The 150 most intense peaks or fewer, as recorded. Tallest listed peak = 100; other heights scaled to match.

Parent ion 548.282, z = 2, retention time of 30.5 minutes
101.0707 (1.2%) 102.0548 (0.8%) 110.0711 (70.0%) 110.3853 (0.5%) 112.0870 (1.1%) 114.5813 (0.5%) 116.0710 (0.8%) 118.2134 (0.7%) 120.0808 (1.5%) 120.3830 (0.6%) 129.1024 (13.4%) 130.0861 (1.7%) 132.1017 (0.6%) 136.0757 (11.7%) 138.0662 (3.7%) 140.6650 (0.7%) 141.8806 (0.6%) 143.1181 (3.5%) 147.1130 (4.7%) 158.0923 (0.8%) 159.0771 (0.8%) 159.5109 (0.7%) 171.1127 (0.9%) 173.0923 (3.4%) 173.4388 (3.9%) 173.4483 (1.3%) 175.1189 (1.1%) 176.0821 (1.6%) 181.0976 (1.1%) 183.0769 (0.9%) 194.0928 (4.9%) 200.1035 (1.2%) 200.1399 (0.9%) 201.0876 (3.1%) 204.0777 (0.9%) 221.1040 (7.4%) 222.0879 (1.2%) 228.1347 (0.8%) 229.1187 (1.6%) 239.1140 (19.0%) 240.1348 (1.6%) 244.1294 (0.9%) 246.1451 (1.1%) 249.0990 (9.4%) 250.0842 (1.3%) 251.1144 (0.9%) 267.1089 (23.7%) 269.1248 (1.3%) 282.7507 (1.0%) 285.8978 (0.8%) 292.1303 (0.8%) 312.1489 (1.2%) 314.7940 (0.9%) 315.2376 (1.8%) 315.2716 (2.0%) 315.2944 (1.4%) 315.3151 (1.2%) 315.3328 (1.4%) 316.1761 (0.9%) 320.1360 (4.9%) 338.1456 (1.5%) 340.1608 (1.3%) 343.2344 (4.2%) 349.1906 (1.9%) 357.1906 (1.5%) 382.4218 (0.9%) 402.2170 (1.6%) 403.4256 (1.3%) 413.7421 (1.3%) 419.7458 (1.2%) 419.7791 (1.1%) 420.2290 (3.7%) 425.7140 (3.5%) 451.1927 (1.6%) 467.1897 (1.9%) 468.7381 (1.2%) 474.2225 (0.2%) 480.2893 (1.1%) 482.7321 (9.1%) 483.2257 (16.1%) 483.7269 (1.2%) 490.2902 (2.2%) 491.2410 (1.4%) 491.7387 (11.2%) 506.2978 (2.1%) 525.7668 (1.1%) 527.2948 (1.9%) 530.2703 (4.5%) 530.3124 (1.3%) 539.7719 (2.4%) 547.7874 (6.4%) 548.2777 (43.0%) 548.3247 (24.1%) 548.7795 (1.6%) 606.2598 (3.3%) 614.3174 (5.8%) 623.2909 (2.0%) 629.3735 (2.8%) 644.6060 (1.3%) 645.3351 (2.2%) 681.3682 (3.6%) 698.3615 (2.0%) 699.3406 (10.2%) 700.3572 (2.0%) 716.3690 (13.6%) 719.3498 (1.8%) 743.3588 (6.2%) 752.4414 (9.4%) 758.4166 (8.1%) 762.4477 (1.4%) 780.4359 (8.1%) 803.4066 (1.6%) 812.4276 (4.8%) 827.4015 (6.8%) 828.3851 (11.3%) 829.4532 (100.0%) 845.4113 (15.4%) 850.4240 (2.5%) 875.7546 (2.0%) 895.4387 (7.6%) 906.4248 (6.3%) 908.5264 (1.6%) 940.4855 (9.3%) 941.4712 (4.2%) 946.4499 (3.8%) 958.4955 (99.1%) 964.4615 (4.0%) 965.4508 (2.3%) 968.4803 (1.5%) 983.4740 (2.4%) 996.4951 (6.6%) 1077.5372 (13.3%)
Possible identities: {"HEAERINNI": 0.99}
Elemental formula: C45H74N16O16
Cleavages seen: 7 of 8
Peak assignments: 132.1017 (y1), 246.1451 (y2), 629.3735 (y5), 758.4166 (y6), 829.4532 (y7), 958.4955 (y8), 267.1089 (b2), 338.1456 (b3), 467.1897 (b4), 623.2909 (b5), 312.1489 (b5 2+), 850.4240 (b7), 425.7140 (b7 2+), 964.4615 (b8), 482.7321 (b8 2+), 228.1347 (y2-H2O), 229.1187 (y2-NH3), 812.4276 (y7-NH3), 940.4855 (y8-H2O), 941.4712 (y8-NH3), 249.0990 (b2-H2O), 320.1360 (b3-H2O), 606.2598 (b5-NH3), 719.3498 (b6-NH3), 946.4499 (b8-H2O), 474.2225 (b8-NH3 2+), 239.1140 (a2), 539.7719 (prec-NH3 2+), 548.2777 (prec 2+), 173.0923 (internal EA-CO), 183.0769 (internal EA-H2O), 201.0876 (internal EA), 357.1906 (internal AER), 102.0548 (Imm-E), 110.0711 (Imm-H), 112.0870 (Imm-R-NH3), 548.7795 (prec 2+ iso1)
Likely co-fragmented peptide: RELQPGVKAV (2+), giving 527.2948 (b4), 681.3682 (b6), 780.4359 (b7), 908.5264 (b8)

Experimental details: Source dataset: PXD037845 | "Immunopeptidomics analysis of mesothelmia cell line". Source species: Homo sapiens. Note that the peptides were measured with no protease digestion. Spectra were acquired on Orbitrap Fusion.